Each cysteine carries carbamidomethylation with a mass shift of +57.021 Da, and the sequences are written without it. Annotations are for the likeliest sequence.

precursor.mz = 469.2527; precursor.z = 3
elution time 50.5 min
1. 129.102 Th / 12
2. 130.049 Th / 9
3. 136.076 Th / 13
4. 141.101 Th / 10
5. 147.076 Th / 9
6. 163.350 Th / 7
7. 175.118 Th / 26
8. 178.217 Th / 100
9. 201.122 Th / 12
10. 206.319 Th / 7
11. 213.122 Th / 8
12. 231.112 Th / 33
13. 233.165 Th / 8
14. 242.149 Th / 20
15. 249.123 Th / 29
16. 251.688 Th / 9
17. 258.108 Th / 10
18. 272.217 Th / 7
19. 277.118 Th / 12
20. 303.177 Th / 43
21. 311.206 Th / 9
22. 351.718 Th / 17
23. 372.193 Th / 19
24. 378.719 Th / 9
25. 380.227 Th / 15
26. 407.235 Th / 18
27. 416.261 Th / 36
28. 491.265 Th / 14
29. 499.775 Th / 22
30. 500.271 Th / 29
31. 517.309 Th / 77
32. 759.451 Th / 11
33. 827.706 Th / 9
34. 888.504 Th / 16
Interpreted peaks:
175.118  y1
242.149  internal LQ
249.123  a2
258.108  internal QE
277.118  b2
303.177  y2
372.193  b3-18
380.227  y5^2+
416.261  y3
499.775  y7-18^2+
517.309  y4
759.451  y5
Sequences that fit:
1. EFLQEK(gg)TLQR | 0.99
PTMs: a diglycine remnant of ubiquitin on K6; Molecular formula: C61H100N18O20; Calculated mass: 1404.7361 Da; Precursor error: +0.1 ppm; Protein: Serine/threonine-protein kinase OSR1 (OXSR1, O95747); Location: 298-307; Organism: Homo sapiens

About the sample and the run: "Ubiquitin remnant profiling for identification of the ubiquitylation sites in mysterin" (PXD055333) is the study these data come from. organism=Homo sapiens. Sample conditions: strain: HEK293T; material: cells; genotype: mysterin RING finger mutant (H4014N) overexpression; extract: K-ε-GG ubiquitin remnant peptide enrichment. Protease used: trypsin. Spectra were acquired by HCD fragmentation; the instrument was Orbitrap Fusion Lumos.